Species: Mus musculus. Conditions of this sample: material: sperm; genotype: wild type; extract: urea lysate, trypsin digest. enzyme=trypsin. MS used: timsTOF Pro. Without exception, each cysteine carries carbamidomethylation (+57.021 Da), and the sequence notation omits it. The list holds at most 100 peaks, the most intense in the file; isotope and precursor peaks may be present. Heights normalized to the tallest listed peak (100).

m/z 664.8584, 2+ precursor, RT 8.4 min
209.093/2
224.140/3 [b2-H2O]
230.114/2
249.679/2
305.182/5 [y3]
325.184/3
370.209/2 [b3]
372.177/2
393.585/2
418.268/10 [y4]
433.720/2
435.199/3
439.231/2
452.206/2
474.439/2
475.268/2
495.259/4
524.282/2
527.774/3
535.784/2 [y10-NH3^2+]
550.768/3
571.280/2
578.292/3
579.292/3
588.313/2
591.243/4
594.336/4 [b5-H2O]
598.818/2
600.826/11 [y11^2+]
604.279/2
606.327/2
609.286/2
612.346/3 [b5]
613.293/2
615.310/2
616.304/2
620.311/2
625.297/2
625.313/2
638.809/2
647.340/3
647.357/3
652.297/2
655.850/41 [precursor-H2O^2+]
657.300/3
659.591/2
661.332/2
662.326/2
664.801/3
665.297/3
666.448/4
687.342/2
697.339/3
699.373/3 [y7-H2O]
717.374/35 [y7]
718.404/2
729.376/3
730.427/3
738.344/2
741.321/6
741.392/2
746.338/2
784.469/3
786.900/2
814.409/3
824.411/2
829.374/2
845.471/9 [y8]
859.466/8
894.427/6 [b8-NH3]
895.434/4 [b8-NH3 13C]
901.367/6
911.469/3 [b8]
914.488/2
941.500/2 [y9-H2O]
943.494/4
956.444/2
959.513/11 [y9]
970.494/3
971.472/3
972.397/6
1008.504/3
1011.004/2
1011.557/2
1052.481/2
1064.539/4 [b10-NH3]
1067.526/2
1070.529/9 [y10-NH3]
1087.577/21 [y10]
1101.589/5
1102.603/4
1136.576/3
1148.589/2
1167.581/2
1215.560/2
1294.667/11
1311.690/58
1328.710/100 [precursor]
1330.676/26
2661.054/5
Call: QLQNKPSDLGTK
Assignment confidence: 99%
Mods: none | Formula: C56H97N17O20 | Precursor mass error: -5.5 ppm | Matched intensity: 49% | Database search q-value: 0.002 | Protein: Stress-induced-phosphoprotein 1 (Stip1, Q60864) | Position in protein: 158-169 | Taxon: Mus musculus | Observed mass: 1327.702 Da | Termini: one end was not made by the enzyme